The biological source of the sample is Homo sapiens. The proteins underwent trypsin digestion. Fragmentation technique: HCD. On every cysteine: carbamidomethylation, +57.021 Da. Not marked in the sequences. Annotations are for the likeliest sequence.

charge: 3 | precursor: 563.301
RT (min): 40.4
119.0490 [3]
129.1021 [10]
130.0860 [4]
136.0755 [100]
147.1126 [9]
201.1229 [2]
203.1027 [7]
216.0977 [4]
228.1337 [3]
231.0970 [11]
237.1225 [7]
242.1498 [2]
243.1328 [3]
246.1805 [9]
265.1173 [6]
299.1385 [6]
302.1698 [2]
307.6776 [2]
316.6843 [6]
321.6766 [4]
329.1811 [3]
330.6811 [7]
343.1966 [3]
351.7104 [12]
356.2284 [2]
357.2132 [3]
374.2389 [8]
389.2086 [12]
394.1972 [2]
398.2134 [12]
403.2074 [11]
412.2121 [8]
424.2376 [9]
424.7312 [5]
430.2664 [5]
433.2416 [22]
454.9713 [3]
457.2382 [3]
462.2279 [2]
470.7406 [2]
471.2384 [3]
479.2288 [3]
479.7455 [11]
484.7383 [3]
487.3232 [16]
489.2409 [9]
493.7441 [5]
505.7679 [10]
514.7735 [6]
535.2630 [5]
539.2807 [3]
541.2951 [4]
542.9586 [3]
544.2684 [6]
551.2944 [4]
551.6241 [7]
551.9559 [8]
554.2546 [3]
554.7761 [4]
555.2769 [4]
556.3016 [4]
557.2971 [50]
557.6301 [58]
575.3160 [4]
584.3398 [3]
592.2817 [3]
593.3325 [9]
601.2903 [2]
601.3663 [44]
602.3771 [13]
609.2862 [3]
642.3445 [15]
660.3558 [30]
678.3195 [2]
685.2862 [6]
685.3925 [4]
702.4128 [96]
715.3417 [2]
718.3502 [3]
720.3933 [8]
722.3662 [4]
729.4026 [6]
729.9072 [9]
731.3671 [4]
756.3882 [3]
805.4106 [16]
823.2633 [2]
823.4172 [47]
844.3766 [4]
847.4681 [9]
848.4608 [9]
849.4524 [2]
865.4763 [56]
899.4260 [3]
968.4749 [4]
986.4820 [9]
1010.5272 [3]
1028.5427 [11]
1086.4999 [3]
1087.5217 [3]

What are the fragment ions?
y1	147.1126
y2	246.1805
y3	374.2389
y4	487.3232
y5	601.3663
y6	702.4128
y6^2+	351.7104
y7	865.4763
y7^2+	433.2416
y8	1028.5427
y8^2+	514.7735
y12^2+	729.4026
b2	231.0970
b6	660.3558
b6^2+	330.6811
b7	823.4172
b7^2+	412.2121
b8	986.4820
b8^2+	493.7441
b9	1087.5217
b9^2+	544.2684
b10^2+	601.2903
y1-H2O	129.1021
y1-NH3	130.0860
y3-H2O	356.2284
y3-NH3	357.2132
y5-NH3	584.3398
y6-NH3	685.3925
y6-NH3^2+	343.1966
y7-H2O	847.4681
y7-H2O^2+	424.2376
y7-NH3^2+	424.7312
y8-H2O	1010.5272
y8-H2O^2+	505.7679
y12-H2O^2+	720.3933
b5-H2O	541.2951
b6-H2O	642.3445
b6-H2O^2+	321.6766
b7-H2O	805.4106
b7-H2O^2+	403.2074
b8-H2O	968.4749
b8-H2O^2+	484.7383
b9-H2O^2+	535.2630
b10-H2O^2+	592.2817
a2	203.1027
parent-H2O^3+	557.2971
parent-NH3^3+	557.6301
internal SL	201.1229
internal TN	216.0977
internal NL	228.1337
internal TY-CO	237.1225
internal LQ	242.1498
internal TY	265.1173
internal SLT	302.1698
internal TNL	329.1811
internal KSLT	430.2664
internal TNLQ	457.2382
Imm-Y	136.0755
y12^2+ 13C	729.9072

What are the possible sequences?
TEKSLTYYTNLQVK
Estimated probability: 0.99